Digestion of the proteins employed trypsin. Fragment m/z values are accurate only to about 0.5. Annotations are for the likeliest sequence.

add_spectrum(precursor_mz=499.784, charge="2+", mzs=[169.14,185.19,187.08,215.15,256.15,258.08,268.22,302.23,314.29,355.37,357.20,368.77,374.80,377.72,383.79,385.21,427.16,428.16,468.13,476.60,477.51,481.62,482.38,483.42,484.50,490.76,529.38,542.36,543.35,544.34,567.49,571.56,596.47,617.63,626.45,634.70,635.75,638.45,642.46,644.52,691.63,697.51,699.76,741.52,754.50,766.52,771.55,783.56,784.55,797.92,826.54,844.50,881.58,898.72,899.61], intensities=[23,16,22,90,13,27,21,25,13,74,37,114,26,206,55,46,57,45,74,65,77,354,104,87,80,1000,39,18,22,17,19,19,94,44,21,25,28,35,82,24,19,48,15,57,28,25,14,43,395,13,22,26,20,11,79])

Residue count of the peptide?
Number of residues: 9.

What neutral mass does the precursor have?
997.553 Da. Working: subtract the proton mass 1.00728 from the m/z, then multiply by 2.

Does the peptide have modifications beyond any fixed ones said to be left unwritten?
Yes. Modification(s): a heavy SILAC label on K9.

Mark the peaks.
y2 (268.22), y3 (355.37), y4 (483.42), y5 (596.47), y6 (697.51), y7 (784.55), y8 (899.61), b2 (215.15), b3 (302.23), b6 (644.52), b8 (844.50), y7-H2O (766.52), y8-H2O (881.58), b4-H2O (385.21), b6-H2O (626.45), b8-H2O (826.54), precursor-H2O^2 (490.76)

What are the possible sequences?
VDSTLQSLK(+8)
Est. probability: 99%